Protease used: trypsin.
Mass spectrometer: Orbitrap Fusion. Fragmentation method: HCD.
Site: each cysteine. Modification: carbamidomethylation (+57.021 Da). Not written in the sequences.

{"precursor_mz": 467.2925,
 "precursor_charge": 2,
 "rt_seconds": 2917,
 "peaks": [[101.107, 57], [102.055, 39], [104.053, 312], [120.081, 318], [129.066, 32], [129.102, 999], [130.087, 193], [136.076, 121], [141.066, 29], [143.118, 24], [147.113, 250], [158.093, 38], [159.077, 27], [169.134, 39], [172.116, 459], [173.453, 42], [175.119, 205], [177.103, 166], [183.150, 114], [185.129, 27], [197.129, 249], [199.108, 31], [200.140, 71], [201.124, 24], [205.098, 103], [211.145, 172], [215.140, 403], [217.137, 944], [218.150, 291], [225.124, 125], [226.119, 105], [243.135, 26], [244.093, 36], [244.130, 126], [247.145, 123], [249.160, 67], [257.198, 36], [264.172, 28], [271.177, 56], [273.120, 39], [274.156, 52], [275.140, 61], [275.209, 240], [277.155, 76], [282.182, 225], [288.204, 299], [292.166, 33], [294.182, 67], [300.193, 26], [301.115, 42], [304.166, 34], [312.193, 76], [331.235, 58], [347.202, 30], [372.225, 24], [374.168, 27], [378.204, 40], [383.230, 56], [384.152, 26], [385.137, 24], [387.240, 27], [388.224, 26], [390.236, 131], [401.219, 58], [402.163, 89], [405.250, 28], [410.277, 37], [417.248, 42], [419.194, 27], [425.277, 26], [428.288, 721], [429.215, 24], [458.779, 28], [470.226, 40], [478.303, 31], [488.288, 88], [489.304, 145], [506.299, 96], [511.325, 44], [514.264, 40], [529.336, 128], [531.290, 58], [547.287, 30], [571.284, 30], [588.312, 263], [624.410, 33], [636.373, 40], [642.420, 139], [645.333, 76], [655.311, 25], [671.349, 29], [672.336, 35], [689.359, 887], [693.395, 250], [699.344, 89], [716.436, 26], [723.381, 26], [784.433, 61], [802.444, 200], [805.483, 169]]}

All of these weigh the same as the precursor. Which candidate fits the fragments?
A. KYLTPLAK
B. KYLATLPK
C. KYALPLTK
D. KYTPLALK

Candidate A, KYLTPLAK. Compare the matched b and y ions: 11 for A, 6 for B, 4 for C and 5 for D.

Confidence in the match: 99%
Peaks accounted for: {"147.113": "y1", "218.150": "y2", "331.235": "y3", "428.288": "y4", "529.336": "y5", "642.420": "y6", "805.483": "y7", "292.166": "b2", "405.250": "b3", "506.299": "b4", "716.436": "b6", "129.102": "y1-H2O", "130.087": "y1-NH3", "200.140": "y2-H2O", "201.124": "y2-NH3", "410.277": "y4-H2O", "511.325": "y5-H2O", "624.410": "y6-H2O", "274.156": "b2-H2O", "275.140": "b2-NH3", "387.240": "b3-H2O", "388.224": "b3-NH3", "488.288": "b4-H2O", "101.107": "a1", "264.172": "a2", "478.303": "a4", "458.779": "precursor-NH3 2+", "282.182": "int(PLA)", "294.182": "int(LTP-H2O)", "312.193": "int(LTP)", "378.204": "int(YLT)", "383.230": "int(TPLA)", "425.277": "int(LTPL)", "136.076": "imm. Y"}
Likely interfering peptide: MLTGNEIR, charge 2, m/z 467.25; its peaks: y1 175.119, y2 288.204, y3 417.248, y4 531.290, y5 588.312, y6 689.359, y7 802.444